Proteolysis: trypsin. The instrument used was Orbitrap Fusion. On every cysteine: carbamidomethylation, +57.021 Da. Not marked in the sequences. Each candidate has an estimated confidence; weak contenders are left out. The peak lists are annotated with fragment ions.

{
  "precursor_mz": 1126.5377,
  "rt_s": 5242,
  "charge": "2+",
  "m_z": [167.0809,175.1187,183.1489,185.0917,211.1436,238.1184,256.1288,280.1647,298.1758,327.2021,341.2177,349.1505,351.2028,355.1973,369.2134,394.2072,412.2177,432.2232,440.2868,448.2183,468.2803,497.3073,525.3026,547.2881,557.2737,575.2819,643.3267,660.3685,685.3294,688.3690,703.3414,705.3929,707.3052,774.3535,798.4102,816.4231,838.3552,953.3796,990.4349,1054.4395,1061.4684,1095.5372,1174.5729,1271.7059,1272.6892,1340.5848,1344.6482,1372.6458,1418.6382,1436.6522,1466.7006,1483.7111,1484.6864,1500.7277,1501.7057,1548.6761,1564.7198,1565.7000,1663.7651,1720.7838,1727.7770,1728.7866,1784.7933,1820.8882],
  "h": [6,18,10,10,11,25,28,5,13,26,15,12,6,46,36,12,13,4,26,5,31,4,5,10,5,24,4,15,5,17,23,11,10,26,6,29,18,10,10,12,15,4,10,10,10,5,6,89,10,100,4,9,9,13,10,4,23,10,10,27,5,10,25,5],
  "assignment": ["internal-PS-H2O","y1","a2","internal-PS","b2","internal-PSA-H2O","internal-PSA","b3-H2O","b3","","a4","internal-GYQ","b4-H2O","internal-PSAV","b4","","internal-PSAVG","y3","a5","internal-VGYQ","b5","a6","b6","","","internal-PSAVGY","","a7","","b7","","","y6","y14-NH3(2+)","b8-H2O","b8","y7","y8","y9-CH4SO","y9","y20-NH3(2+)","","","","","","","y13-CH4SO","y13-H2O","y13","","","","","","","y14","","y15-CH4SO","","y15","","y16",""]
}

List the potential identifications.
1) IPSAVGYQPTLATDMGAM(ox)QER, probability 0.90
2) IPSAVGYQPTLATDM(ox)GAMQER, probability 0.10
Localization is not certain.

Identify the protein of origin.
ATP synthase subunit beta (atpD, Q5LNP1, Ruegeria pomeroyi), residues 271 to 291.